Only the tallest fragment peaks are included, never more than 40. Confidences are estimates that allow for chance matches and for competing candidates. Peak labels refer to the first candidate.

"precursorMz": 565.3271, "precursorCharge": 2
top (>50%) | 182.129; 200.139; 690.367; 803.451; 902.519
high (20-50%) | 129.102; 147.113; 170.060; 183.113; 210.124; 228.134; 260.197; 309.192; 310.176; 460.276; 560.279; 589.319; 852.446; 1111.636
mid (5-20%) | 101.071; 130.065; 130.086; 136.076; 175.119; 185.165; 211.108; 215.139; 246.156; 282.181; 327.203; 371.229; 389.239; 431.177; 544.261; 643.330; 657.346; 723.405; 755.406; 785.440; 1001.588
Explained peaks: 101.071 a(1), 129.102 y(1)-H2O, 130.086 y(1)-NH3, 147.113 y(1), 200.139 a(2), 210.124 b(2)-H2O, 211.108 b(2)-NH3, 215.139 LT internal, 228.134 b(2), 260.197 y(2), 309.192 b(3)-H2O, 310.176 b(3)-NH3, 327.203 b(3), 371.229 y(3)-H2O, 389.239 y(3), 431.177 TEAE internal, 460.276 y(4), 589.319 y(5), 690.367 y(6), 723.405 b(7)-H2O, 785.440 y(7)-H2O, 803.451 y(7), 852.446 b(8)-H2O, 902.519 y(8), 1001.588 y(9)
Best hit: QVVLTEAEIK
Reliability: 0.99
Also possible: none
Elemental formula: C50H88N12O17
Calculated monoisotopic mass: 1128.6390 Da
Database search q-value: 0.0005
Measured neutral mass: 1128.640 Da

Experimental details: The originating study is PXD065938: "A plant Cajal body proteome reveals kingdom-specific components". The biological source of the sample is Nicotiana benthamiana. The sample: material: leaf; extract: streptavidin-enriched biotinylated proteins; treatment: biotin labelling; method: Q Exactive HF, top7; pooled peak list. The digest was prepared with trypsin. Fragment peaks have been charge-reduced to 1+ wherever their charge could be determined.